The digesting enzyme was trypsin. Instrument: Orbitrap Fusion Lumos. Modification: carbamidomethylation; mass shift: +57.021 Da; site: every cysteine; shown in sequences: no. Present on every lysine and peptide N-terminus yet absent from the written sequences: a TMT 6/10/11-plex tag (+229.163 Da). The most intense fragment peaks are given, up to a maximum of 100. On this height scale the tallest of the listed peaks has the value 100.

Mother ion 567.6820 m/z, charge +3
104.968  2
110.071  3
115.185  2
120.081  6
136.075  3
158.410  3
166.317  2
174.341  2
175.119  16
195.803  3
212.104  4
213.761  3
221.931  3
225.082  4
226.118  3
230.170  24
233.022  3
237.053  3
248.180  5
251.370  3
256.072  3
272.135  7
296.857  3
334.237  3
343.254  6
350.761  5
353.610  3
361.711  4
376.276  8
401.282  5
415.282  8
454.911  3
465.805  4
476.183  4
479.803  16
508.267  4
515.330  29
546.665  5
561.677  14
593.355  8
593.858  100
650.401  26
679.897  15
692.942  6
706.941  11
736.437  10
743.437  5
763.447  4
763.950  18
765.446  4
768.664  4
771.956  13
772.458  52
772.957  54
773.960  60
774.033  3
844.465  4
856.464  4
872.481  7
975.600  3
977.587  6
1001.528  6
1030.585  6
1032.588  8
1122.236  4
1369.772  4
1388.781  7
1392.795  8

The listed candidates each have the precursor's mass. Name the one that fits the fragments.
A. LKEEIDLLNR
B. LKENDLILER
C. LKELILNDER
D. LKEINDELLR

Answer: A

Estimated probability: 0.99
Marked peaks: 175.12 y1; 230.17 cleaved tag; 272.14 y2-NH3; 343.25 b1; 350.76 b2²⁺; 415.28 b3²⁺; 479.80 b4²⁺; 515.33 y4; 561.68 p-H2O³⁺; 593.86 b6²⁺; 650.40 b7²⁺; 679.90 y9²⁺; 706.94 b8²⁺; 743.44 y6; 872.48 y7; 1001.53 y8